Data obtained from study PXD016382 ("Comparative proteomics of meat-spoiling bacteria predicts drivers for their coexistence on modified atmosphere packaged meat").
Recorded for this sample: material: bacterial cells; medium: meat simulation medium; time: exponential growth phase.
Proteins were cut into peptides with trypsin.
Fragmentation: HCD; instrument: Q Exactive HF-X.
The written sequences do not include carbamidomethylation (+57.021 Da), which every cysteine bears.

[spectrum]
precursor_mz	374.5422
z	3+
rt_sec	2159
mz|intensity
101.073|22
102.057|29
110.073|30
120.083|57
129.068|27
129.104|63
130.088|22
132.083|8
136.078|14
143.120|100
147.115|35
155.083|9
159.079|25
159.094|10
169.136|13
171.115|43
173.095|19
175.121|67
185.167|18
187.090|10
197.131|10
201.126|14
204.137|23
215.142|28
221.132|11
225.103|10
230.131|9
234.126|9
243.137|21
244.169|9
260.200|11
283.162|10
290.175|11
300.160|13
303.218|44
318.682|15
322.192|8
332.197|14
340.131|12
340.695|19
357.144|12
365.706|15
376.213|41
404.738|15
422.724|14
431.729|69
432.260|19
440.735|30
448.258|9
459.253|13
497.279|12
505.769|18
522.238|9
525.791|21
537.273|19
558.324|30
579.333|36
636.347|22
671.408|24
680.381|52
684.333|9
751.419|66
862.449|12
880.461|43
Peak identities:
- 101.073: a2
- 102.057: imm(E)
- 120.083: imm(F)
- 129.068: b2
- 143.120: internal GL-CO
- 155.083: internal AT-H2O
- 171.115: internal GL
- 173.095: internal AT
- 175.121: y1
- 215.142: internal LE-CO
- 243.137: internal LE
- 300.160: internal GLE
- 303.218: y2
- 340.695: y5 2+
- 376.213: y6 2+
- 431.729: y7-H2O 2+
- 432.260: y3
- 440.735: y7 2+
- 497.279: y8 2+
- 525.791: y9 2+
- 579.333: y4
- 680.381: y5
- 751.419: y6
- 862.449: y7-H2O
- 880.461: y7
Sequence: AGLEATFEKR
Reliability: 0.99
Error: +15.2 ppm | Explained intensity: 59% | Bond coverage: 9 of 9